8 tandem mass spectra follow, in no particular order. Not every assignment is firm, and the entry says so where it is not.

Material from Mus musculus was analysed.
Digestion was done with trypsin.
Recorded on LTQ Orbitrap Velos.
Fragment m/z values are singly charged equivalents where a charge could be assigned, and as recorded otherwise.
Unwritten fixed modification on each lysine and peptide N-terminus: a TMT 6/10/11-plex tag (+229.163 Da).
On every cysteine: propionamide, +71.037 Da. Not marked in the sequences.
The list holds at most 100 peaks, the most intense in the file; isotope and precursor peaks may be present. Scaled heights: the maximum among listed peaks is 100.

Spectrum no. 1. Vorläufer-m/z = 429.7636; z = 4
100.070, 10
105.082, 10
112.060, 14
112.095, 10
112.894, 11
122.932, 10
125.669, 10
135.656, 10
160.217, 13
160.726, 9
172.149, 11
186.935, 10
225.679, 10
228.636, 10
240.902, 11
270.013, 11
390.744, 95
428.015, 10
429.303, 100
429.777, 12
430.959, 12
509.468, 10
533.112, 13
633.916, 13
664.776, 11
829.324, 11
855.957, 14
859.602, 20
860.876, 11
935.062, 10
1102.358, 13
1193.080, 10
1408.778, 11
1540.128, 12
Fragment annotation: no assignments
Sequences that fit: none found
Neutral mass: 1715.025 Da

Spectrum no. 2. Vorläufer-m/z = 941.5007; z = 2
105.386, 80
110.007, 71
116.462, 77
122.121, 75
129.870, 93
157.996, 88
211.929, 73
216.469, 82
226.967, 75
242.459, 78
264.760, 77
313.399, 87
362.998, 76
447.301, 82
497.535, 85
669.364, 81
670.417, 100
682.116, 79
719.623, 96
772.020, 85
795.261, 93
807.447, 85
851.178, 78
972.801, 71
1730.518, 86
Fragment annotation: no assignments
Sequences that fit: not identified
Neutral mass: 1880.987 Da

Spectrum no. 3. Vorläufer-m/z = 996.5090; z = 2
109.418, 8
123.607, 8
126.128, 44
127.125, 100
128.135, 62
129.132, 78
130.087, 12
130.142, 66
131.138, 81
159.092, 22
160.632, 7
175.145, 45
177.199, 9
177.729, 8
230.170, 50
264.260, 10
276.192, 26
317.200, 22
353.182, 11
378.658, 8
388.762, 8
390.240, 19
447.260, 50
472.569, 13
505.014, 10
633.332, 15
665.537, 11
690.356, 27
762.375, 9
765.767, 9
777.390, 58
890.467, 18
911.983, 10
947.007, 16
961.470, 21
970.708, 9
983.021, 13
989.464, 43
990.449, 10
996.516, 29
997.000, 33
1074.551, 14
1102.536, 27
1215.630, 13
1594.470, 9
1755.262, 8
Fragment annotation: no assignments
Sequences that fit: unidentified
Neutral mass: 1991.003 Da

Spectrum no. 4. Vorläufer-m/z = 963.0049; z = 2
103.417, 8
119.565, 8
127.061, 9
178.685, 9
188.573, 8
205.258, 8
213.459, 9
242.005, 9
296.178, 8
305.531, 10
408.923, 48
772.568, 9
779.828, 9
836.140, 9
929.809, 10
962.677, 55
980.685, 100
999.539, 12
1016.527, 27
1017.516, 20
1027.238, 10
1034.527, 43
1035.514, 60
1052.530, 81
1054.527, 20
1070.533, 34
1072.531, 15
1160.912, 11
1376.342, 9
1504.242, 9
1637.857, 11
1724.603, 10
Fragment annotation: no assignments
Sequences that fit: none found
Neutral mass: 1923.995 Da

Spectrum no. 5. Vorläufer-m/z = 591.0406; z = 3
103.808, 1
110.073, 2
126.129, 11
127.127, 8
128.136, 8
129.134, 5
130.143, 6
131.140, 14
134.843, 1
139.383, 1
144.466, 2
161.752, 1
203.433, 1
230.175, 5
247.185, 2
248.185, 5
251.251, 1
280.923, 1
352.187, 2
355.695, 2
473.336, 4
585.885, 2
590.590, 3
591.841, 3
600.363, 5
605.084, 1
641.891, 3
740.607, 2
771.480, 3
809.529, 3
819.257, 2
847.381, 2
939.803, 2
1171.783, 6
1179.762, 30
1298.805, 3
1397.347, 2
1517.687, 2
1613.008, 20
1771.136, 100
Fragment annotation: no assignments
Sequences that fit: none found
Neutral mass: 1770.100 Da

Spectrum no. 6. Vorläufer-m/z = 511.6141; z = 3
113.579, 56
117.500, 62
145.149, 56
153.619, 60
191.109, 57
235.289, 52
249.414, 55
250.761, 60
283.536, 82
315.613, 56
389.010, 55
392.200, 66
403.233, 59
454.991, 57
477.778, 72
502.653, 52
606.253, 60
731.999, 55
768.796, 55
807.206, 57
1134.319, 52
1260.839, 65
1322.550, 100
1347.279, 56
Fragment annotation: no assignments
Sequences that fit: no confident match
Neutral mass: 1531.820 Da

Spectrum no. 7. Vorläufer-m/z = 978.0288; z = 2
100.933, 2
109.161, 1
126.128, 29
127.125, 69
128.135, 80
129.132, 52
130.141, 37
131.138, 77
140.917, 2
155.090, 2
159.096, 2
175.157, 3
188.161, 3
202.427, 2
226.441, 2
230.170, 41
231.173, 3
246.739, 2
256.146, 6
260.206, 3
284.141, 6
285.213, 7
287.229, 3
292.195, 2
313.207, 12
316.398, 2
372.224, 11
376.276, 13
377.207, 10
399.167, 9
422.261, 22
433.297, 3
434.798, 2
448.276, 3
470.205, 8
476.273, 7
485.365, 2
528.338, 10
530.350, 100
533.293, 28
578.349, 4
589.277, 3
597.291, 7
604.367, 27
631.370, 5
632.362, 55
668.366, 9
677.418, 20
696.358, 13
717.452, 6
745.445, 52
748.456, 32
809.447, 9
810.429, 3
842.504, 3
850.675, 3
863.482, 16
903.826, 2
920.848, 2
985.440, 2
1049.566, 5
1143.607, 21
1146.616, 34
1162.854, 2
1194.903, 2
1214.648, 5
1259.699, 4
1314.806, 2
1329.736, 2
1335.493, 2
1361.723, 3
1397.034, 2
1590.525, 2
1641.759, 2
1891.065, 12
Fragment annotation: no assignments
Sequences that fit: no confident match
Neutral mass: 1954.043 Da

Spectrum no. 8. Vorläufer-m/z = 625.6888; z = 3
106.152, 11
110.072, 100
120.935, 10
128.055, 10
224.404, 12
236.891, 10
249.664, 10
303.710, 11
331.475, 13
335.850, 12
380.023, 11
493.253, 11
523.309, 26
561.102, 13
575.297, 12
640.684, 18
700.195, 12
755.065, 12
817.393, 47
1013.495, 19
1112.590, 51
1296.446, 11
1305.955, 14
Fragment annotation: no assignments
Sequences that fit: unknown
Neutral mass: 1874.045 Da